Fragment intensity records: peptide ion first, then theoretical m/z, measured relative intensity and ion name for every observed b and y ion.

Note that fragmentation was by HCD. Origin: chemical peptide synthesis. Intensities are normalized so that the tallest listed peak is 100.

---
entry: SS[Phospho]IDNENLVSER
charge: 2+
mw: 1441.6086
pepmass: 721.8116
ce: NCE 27
mzs: [175.119, 255.038, 304.162, 368.122, 391.194, 483.149, 490.262, 538.254, 594.796, 603.346, 717.389, 846.432, 953.361, 960.474, 1075.501, 1188.585]
intensities: [9, 2, 8, 17, 78, 2, 36, 1, 5, 16, 38, 25, 3, 35, 100, 3]
assignment: ["y1", "b2", "y2", "b3", "y3", "b4", "y4", "y9²⁺", "y10²⁺", "y5", "y6", "y7", "b8", "y8", "y9", "y10"]

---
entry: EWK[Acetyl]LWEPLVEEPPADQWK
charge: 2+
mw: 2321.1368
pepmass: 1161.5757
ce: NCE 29
mzs: [316.129, 333.192, 461.251, 486.235, 576.278, 599.319, 704.859, 744.367, 785.398, 841.420, 914.441, 970.463, 1099.505, 1198.574, 1408.711, 1537.753, 1723.833, 1836.917]
intensities: [5, 3, 5, 54, 4, 20, 3, 9, 14, 100, 16, 10, 15, 9, 55, 12, 7, 2]
assignment: ["b2", "y2", "y3", "b3", "y4", "b4", "y12²⁺", "y6", "b5", "y7", "b6", "y8", "y9", "y10", "y12", "y13", "y14", "y15"]

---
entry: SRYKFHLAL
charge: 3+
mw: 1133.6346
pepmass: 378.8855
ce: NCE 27
mzs: [132.102, 203.139, 244.140, 407.204, 410.217, 466.759, 502.277, 535.299, 682.367, 819.426]
intensities: [26, 9, 4, 1, 100, 34, 19, 2, 2, 2]
assignment: ["y1", "y2", "b2", "b3", "b6²⁺", "b7²⁺", "b8²⁺", "b4", "b5", "b6"]

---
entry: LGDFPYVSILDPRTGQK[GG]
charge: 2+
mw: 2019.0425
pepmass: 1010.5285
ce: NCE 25
mzs: [261.156, 286.140, 433.208, 446.236, 530.261, 664.370, 693.324, 792.393, 794.428, 800.437, 867.962, 879.425, 880.454, 915.464, 925.476, 953.987, 992.509, 1028.548, 1105.593, 1141.632, 1220.620, 1228.664, 1327.733, 1490.796, 1587.849]
intensities: [4, 7, 4, 1, 3, 1, 8, 21, 41, 100, 11, 6, 2, 18, 2, 4, 9, 21, 7, 9, 29, 44, 10, 4, 12]
assignment: ["y1", "b3", "b4", "y3", "b5", "y11²⁺", "b6", "b7", "y13²⁺", "y6", "y14²⁺", "b8", "b16²⁺", "y7", "y15²⁺", "y16²⁺", "b9", "y8", "b10", "y9", "b11", "y10", "y11", "y12", "y13"]

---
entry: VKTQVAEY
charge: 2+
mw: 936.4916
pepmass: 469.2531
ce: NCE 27
mzs: [182.081, 228.171, 278.676, 311.124, 314.195, 329.218, 378.716, 382.161, 457.277, 481.229, 556.345, 627.382, 756.425, 838.430]
intensities: [100, 10, 2, 9, 3, 2, 2, 5, 10, 3, 20, 27, 44, 14]
assignment: ["y1", "b2", "b5²⁺", "y2", "b6²⁺", "b3", "b7²⁺", "y3", "b4", "y4", "b5", "b6", "b7", "y7"]

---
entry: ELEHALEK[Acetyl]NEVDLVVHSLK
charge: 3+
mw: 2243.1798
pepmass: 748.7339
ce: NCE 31
mzs: [147.113, 484.288, 553.777, 580.273, 583.356, 618.299, 682.425, 693.357, 795.509, 822.399, 910.536, 992.505, 1009.604, 1106.548, 1235.590, 1252.690]
intensities: [58, 45, 14, 10, 50, 38, 37, 33, 30, 49, 100, 64, 48, 11, 15, 14]
assignment: ["y1", "y4", "b9²⁺", "b5", "y5", "b10²⁺", "y6", "b6", "y7", "b7", "y8", "b8", "y9", "b9", "b10", "y11"]